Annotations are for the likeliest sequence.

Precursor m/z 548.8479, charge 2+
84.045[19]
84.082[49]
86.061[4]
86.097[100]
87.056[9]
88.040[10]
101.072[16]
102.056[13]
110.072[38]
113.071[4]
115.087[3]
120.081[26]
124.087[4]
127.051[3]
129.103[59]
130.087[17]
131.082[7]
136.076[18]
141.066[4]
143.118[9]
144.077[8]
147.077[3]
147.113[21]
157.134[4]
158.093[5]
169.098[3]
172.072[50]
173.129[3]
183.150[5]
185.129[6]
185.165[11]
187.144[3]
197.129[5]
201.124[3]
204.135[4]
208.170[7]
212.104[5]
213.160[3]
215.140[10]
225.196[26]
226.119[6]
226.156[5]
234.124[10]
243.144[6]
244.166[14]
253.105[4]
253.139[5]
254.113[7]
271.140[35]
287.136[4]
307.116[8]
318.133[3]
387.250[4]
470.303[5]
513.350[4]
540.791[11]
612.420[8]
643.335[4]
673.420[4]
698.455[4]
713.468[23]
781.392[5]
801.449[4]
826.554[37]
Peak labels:
ion	m/z
immonium K-NH3	84.08
immonium L/I	86.10
a1	87.06
y1-H2O	129.10
y1-NH3	130.09
a2	144.08
y1	147.11
b2	172.07
internal-TV-CO	173.13
internal-VL-CO	185.17
internal-LT-CO	187.14
internal-LT-H2O	197.13
internal-TV	201.12
internal-VL	213.16
internal-LT	215.14
y2-H2O	226.16
a3	243.14
y2	244.17
b3-NH3	254.11
b3	271.14
y4	513.35
y5	612.42
y6	713.47
y7	826.55
Suggested sequence: NGVLTVRLPK - 99%
Modified residues: none | Elemental formula: C49H89N15O13 | Calculated monoisotopic mass: 1095.6764 Da | Error: +4.4 ppm | Matched intensity: 60% | Bonds covered: 7 of 9 | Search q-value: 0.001 | Protein: Heat shock protein, Hsp20 family (NITMOv2_2172, A0A0K2GCK4) | Measured neutral mass: 1095.681 Da

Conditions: organism=Nitrospira moscoviensis. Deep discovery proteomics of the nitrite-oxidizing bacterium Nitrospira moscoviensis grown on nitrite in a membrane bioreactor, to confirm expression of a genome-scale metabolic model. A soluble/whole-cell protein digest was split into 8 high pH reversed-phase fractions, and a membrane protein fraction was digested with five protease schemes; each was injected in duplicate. The sample: strain: M-1; genome: NZ_CP011801.1; material: cells; medium: NOB mineral salts medium with nitrite; setting: membrane bioreactor, steady state; extract: membrane protein fraction (DDM solubilised). The protease here was trypsin. Recorded on Q Exactive.